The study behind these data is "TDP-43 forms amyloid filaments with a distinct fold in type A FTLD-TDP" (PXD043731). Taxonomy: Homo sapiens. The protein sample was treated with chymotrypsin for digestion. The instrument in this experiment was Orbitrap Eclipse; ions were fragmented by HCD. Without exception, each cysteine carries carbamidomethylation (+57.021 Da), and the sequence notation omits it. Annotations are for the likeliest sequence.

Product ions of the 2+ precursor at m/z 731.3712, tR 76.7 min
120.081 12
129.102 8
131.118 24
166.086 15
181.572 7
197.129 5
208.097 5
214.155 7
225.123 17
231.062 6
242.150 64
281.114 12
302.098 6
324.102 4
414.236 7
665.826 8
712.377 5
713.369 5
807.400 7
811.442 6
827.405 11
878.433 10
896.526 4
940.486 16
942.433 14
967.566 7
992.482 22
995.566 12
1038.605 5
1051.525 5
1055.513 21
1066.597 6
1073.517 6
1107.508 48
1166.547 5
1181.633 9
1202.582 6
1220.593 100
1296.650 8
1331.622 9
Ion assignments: 120.081 Imm-F, 166.086 y_1, 214.155 a_2, 225.123 b_2-NH3, 231.062 int DD, 242.150 b_2, 281.114 y_2, 302.098 int ADD, 665.826 y_12-H2O^2, 807.400 y_7, 811.442 b_7, 878.433 y_8, 967.566 a_9, 992.482 y_9, 995.566 b_9, 1038.605 a_10, 1066.597 b_10, 1107.508 y_10, 1181.633 b_11, 1202.582 y_11-H2O, 1220.593 y_11, 1296.650 b_12, 1331.622 y_12-NH3
Proposed peptide: LQIDNARLAADDF, probability 99%
Elemental formula: C63H100N18O22
Calculated mass: 1460.7260 Da
Precursor mass error: +1.3 ppm
Backbone bonds with an ion: 10 of 12
Order taken from the database: L1-Q2, L8-A9